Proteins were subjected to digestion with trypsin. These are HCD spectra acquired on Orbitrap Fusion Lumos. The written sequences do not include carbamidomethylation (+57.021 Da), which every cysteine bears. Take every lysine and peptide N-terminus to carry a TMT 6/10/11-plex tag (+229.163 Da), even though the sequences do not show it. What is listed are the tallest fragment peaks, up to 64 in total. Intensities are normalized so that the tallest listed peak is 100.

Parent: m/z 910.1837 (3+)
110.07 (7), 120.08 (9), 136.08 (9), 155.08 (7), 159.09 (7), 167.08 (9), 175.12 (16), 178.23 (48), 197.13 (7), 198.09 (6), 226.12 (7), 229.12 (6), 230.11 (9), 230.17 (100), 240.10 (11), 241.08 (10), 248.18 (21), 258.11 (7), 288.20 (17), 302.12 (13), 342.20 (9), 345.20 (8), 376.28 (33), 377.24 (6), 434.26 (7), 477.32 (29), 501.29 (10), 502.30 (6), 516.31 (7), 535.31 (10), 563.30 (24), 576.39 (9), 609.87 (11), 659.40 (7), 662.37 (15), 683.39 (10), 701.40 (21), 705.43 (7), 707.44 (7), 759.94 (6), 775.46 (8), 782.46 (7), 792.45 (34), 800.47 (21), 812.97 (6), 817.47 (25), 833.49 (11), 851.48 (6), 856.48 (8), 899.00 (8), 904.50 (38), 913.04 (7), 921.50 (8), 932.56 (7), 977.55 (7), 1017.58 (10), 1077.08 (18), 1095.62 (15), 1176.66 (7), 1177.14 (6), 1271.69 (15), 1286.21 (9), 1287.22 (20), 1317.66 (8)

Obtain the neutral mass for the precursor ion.
2727.529 Da, from (m/z − 1.00728) × 3.

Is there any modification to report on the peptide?
None to report.

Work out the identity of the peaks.
y1 376.28; y2 477.32; y3 576.39; y4 705.43; y5 833.49; y6 932.56; y7 1095.62; y10 2+ 812.97; y11 2+ 856.48; y12 2+ 913.04; y13 2+ 977.55; y17 2+ 1176.66; b1 377.24; b2 434.26; b3 563.30; b4 662.37; b5 775.46; b6 904.50; b7 1017.58; b10 2+ 759.94; b11 2+ 817.47; b12 2+ 899.00; b15 2+ 1077.08; b17 2+ 1177.14; a3 535.31; int EVL 342.20; imm. F 120.08; imm. Y 136.08; whole tag 230.17

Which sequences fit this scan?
{"FGEVLEISGKDYVQEVTK": 0.99}

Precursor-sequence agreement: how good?
The calculated m/z comes out at 910.1841, for an error of -0.4 ppm.

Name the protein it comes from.
Phosducin-like protein 3 (Pdcl3, Q8BVF2), residues 92 to 109.